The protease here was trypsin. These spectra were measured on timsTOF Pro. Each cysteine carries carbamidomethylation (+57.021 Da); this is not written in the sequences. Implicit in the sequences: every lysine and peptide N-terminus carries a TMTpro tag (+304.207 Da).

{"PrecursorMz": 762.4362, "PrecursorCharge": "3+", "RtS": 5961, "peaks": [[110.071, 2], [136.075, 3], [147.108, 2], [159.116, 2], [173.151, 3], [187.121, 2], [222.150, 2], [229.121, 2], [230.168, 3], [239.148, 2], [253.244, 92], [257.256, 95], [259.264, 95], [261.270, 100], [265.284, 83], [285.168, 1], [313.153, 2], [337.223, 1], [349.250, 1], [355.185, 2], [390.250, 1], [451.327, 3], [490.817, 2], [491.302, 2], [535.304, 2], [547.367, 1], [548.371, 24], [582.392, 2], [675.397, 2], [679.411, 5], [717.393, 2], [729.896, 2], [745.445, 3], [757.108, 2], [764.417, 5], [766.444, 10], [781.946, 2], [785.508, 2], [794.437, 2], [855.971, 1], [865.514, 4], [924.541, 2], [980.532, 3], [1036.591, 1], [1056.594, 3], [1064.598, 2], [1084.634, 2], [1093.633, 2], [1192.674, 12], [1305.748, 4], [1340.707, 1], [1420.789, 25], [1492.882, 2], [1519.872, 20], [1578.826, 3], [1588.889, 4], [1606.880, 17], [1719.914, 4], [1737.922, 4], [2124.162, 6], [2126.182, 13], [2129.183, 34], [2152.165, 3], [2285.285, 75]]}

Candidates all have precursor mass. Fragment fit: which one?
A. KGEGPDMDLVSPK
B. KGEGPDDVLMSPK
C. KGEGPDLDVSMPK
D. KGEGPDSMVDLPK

C, i.e. KGEGPDLDVSMPK. Ion types: b and y; matched: 5 for A, 7 for B, 13 for C and 5 for D.

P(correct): 99%
Explained peaks: 451.327 y1, 548.371 y2, 679.411 y3, 766.444 y4, 865.514 y5, 980.532 y6, 1093.633 y7, 1192.674 b6, 1305.748 b7, 1420.789 b8, 1519.872 b9, 1588.889 b10-H2O, 1606.880 b10, 1719.914 b11-H2O, 1737.922 b11, 2285.285 p